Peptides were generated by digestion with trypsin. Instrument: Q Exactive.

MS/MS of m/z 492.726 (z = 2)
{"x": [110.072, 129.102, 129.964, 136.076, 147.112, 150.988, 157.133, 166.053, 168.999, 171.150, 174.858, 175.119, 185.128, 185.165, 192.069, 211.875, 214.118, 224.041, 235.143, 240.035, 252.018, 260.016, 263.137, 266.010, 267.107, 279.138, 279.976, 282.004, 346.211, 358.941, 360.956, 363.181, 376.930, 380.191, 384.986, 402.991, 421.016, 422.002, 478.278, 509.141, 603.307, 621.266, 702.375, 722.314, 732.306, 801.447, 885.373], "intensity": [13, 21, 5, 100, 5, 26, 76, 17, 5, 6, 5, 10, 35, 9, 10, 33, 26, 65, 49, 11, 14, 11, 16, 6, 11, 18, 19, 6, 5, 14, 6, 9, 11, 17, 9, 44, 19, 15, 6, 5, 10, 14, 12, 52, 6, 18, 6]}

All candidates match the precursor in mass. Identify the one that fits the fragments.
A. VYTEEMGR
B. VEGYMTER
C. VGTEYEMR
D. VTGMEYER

Option: A; peptide: VYTEEMGR. Ion types: b and y; matched: 6 for A, 2 for B, 2 for C and 2 for D.

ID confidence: 0.99
Peak identities: 136.076: imm(Y); 175.119: y1; 235.143: a2; 263.137: b2; 363.181: y3; 621.266: y5; 722.314: y6; 885.373: y7